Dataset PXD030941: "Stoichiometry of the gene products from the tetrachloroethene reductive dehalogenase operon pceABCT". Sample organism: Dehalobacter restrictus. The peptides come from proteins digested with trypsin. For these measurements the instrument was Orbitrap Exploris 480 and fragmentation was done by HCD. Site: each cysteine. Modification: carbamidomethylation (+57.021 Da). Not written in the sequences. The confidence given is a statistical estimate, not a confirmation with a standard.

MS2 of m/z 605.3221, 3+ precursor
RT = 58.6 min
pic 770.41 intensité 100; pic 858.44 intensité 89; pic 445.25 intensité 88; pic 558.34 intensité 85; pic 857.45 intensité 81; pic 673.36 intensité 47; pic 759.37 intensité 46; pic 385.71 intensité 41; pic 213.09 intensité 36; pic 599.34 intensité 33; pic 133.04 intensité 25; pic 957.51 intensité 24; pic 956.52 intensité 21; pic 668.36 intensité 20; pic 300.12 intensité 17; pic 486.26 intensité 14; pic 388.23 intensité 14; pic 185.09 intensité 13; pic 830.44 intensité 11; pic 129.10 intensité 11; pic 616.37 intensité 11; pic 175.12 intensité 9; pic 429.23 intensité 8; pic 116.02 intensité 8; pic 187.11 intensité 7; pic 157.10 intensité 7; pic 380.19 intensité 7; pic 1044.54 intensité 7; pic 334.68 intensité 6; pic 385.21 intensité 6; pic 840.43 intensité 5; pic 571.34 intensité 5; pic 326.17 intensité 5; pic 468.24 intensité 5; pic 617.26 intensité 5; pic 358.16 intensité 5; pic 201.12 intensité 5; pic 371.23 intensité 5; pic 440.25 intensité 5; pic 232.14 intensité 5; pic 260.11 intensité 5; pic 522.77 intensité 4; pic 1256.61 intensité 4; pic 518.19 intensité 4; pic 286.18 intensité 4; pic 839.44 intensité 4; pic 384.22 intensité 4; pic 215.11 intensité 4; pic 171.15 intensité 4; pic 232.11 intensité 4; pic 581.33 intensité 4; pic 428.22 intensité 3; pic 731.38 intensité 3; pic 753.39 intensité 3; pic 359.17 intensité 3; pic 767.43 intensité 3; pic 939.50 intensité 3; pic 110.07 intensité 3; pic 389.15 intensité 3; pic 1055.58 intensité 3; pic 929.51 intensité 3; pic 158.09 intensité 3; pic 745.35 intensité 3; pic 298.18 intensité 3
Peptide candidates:
#1 KLEDICVVSPDIGGVGR: 99%
Monoisotopic mass: 1812.9404 Da; Precursor error: +2.3 ppm; Explained intensity: 92%; Bonds covered: 13 of 16; Protein match: Ribose-phosphate pyrophosphokinase (prs, A0A857DGK9); Protein positions: 161-177; Neutral mass: 1812.944 Da
Peak labels:
175.12  y1
232.14  y2
388.23  y4
445.25  y5
558.34  y6
673.36  y7
770.41  y8
385.71  y8(2+)
857.45  y9
429.23  y9(2+)
956.52  y10
1055.58  y11
371.23  b3
486.26  b4
599.34  b5
759.37  b6
380.19  b6(2+)
858.44  b7
957.51  b8
1044.54  b9
522.77  b9(2+)
1256.61  b11
158.09  y1-NH3
215.11  y2-NH3
428.22  y5-NH3
753.39  y8-NH3
839.44  y9-H2O
468.24  b4-H2O
581.33  b5-H2O
840.43  b7-H2O
939.50  b8-H2O
571.34  a5
731.38  a6
830.44  a7
929.51  a8
129.10  int(GV-CO)
157.10  int(GV)
185.09  int(SP)
187.11  int(VS)
213.09  int(PD)
232.11  int(CV-CO)
260.11  int(CV)
286.18  int(VVS)
300.12  int(SPD)
326.17  int(PDI)
358.16  int(LED)
359.17  int(CVV)
389.15  int(DIC)
518.19  int(EDIC)
133.04  immonium C(cam)